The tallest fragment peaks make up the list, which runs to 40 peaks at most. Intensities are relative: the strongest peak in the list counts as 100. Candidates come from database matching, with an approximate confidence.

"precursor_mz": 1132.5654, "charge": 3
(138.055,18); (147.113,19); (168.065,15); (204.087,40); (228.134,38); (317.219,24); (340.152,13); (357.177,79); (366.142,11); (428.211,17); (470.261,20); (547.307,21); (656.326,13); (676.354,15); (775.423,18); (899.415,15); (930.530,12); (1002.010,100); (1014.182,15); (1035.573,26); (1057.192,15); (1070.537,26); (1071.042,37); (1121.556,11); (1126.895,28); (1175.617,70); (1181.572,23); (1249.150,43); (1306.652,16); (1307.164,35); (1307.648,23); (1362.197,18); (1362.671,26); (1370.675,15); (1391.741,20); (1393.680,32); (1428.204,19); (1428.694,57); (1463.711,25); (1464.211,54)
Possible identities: {"LNELADQDFPLHPRENDQLDFIVETEGLK": "99%"}
Modified residues: none
Formula: C150H231N39O51
Intensity explained: 80%
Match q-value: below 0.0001
Order not fixed by the main ion series: L1-N2, P10-L11, P13-D17, Q18-D20, F21-I22, T25-E26, G27-L28
Marked peaks: y_17^2 = 1002.01, b_3 = 357.18, y_20^2 = 1175.62, y_24^2 isotope = 1428.69, y_25^2 isotope = 1464.21, y_21^2 = 1249.15, b_2 = 228.13, y_18^2 isotope = 1071.04, y_22^2 isotope = 1307.16, b_12 = 1393.68, parent-NH3^3 = 1126.90, y_9 = 1035.57, y_18^2 = 1070.54, y_25^2 = 1463.71, y_3 = 317.22, y_5 = 547.31, y_12 = 1391.74, b_4 = 470.26, y_1 = 147.11, y_24^2 = 1428.20, y_7 = 775.42, internal-NELA = 428.21, y_22^2 = 1306.65, y_6 = 676.35, b_8 = 899.42, y_23^2 = 1370.68, b_3-NH3 = 340.15, b_6 = 656.33

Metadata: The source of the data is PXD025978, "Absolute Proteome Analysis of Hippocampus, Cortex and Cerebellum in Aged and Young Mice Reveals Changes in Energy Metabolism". Origin (species): Mus musculus. The sample: strain: C57BL/10J; extract: SDS lysate, MED FASP LysC and trypsin digest. Enzymatic digestion was performed using trypsin. Fragmentation was carried out by HCD, with Q Exactive HF as the instrument.